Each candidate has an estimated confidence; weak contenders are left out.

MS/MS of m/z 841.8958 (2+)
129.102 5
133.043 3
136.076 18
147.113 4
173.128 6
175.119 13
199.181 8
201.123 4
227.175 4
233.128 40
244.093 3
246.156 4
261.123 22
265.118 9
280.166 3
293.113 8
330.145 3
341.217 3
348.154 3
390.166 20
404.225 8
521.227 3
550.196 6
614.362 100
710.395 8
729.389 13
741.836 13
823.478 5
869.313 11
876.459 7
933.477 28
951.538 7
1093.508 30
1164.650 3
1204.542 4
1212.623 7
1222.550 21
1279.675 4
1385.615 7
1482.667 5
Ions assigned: 175.119 -> y1, 246.156 -> y2, 404.225 -> y4, 614.362 -> y6, 729.389 -> y7, 876.459 -> y8, 933.477 -> y9, 1093.508 -> y10, 1222.550 -> y11, 1385.615 -> y12, 1482.667 -> y13, 741.836 -> y13++, 201.123 -> b2, 1204.542 -> y11-H2O, 280.166 -> b3-H2O, 173.128 -> a2, 233.128 -> internal PY-CO, 261.123 -> internal PY, 265.118 -> internal YE-CO, 293.113 -> internal YE, 330.145 -> internal SPY-H2O, 348.154 -> internal SPY, 390.166 -> internal PYE, 550.196 -> internal PYEC(cam), 133.043 -> imm C(cam), 136.076 -> imm Y
Interpretation: LSPYEC(cam)GFDPLGTAR
Match probability: 99%
Also possible: nothing close
Modifications: carbamidomethylation on C6 | Calculated mass: 1681.7770 Da | Mass error: +0.0 ppm | Bond coverage: 11 of 14 | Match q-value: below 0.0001 | Protein: NADH-ubiquinone oxidoreductase chain 3 (ND3, A0A0A7BXP3) | Order taken from the database: L1-S2, P10-L11, G12-T13

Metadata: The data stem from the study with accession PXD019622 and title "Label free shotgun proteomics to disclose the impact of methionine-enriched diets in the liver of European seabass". The material is from Dicentrarchus labrax. Conditions of this sample: material: liver; time: 85 days of feeding. The sample was digested using trypsin. Source instrument: Q Exactive.